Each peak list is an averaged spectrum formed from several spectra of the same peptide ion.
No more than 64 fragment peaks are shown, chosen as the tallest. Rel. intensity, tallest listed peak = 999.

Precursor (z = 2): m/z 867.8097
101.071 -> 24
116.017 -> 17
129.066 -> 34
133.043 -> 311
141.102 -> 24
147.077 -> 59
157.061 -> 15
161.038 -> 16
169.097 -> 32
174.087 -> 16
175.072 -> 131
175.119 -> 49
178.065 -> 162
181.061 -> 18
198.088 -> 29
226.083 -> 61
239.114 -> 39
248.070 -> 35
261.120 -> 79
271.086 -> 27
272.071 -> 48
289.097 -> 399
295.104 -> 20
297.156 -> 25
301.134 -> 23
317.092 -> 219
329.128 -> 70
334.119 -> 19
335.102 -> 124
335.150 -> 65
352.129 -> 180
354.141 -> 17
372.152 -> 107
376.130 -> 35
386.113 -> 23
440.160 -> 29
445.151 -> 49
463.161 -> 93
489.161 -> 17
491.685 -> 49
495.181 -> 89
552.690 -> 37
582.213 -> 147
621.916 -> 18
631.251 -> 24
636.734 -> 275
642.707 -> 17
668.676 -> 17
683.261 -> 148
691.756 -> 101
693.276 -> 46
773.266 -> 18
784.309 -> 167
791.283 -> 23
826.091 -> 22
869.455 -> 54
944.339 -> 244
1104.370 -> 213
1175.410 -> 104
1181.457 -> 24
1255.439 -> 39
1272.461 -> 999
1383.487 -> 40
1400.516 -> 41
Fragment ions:
mz,ion
101.071,Q immonium
133.043,C(cam) immonium
141.102,int. PA-CO
147.077,a2
157.061,b2-H2O
169.097,int. PA
175.072,b2
175.119,y1
248.070,int. SC(+57.02)
289.097,int. C(+57.02)Q
297.156,int. QPA
317.092,b3-H2O
329.128,int. PAC(+57.02)
335.102,b3
335.150,y2
376.130,int. SC(+57.02)Q
445.151,b4-H2O
463.161,b4
489.161,int. PAC(+57.02)C(+57.02)
495.181,y3
552.690,y8++
582.213,y4
631.251,b6
636.734,y10++
683.261,y5
691.756,y11-H2O++
773.266,b7-H2O
784.309,y6
791.283,b7
944.339,y7
1104.370,y8
1175.410,y9
1255.439,y10-NH3
1272.461,y10
Assignment: SSC(+57.02)QPAC(+57.02)C(+57.02)TTSC(+57.02)C(+57.02)R
Confidence: 0.99
PTMs: carbamidomethylation on C3, carbamidomethylation on C7, carbamidomethylation on C8, carbamidomethylation on C12 and carbamidomethylation on C13; Formula: C61H103N23O26S5; Explained intensity: 77%

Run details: Source species: Homo sapiens. Peptides were fragmented with HCD.